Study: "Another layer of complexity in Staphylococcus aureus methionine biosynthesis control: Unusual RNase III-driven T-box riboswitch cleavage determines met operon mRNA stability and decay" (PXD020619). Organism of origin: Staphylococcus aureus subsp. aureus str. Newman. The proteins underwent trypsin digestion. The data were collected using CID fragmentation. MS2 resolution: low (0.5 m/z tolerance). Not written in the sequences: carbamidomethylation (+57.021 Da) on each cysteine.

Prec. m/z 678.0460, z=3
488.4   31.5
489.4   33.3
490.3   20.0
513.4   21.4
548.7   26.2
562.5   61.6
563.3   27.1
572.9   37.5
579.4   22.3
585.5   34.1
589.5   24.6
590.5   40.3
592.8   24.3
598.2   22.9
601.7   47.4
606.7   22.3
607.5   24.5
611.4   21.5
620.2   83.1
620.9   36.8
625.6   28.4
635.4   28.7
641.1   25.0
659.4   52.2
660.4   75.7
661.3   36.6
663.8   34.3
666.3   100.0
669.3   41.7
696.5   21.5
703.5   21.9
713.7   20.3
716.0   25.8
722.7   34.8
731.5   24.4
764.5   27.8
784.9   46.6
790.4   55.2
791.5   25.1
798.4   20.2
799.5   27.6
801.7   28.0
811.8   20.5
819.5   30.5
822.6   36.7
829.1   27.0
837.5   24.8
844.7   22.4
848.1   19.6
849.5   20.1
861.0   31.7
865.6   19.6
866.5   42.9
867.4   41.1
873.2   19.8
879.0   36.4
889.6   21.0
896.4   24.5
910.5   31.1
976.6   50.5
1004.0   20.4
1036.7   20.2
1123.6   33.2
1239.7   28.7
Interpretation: VRENNIAIDVAFTSLLTR (0.90)
PTMs: none
Calculated mass: 2031.1113 Da
Mass error: +2.4 ppm
Share of listed intensity explained: 11%
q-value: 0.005
Protein: 2,3-bisphosphoglycerate-dependent phosphoglycerate mutase (gpmA, A6QJQ5)
Position in protein: 43-60
Observed mass: 2031.116 Da
Order not fixed by the main ion series: V1-I8, V10-A11, F12-T13, S14-L15, T17-R18
Peak assignments: y7 = 837.5, b8 = 910.5, b9++ = 513.4, b11++ = 598.2, b13++ = 722.7, b15++ = 822.6, b16++ = 879.0, y5 or b11-H2O++ = 589.5